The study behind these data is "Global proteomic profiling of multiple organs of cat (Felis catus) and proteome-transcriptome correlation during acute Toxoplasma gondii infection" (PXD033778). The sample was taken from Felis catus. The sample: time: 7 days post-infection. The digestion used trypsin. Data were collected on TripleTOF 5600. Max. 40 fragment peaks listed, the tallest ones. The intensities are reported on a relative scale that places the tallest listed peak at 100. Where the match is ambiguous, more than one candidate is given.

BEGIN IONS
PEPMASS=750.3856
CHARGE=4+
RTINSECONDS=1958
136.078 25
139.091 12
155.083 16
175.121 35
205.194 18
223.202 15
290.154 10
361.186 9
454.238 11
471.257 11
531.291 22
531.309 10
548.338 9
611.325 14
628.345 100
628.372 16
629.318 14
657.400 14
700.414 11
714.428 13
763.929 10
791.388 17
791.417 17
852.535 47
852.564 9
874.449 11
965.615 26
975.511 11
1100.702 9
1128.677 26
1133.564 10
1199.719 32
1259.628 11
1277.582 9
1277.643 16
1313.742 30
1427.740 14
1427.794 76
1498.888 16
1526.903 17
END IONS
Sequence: [iTRAQ8plex]-K[iTRAQ8plex]DLYANNVMSGGTTM[Oxidation]YPGIADR
Reliability: 60%
Could also be: [iTRAQ8plex]-K[iTRAQ8plex]DLYANNVM[Oxidation]SGGTTMYPGIADR, probability 40%
The peaks do not settle the modification site.
Source protein: Actin alpha 1, skeletal muscle (ACTA1, A0ABI7Y1F8); Observed mass: 2997.513 Da
Peaks accounted for, assuming the first: 175.121 = y1 +R, 361.186 = y3 +AD, 531.291 = y5 +GI, 628.345 = y6 +P, 791.417 = y7 +Y, 852.535 = b2 +[iTRAQ8plex]-K[iTRAQ8plex]D, 965.615 = b3 +L, 1128.677 = b4 +Y, 1199.719 = b5 +A, 1313.742 = b6 +N, 657.400 = b6(2+), 1427.794 = b7 +N, 1526.903 = b8 +V, 763.929 = b8(2+), 611.325 = y6-NH3, 1133.564 = y11-CH4SO, 1498.888 = a8, 155.083 = internal PG, 136.078 = imm. Y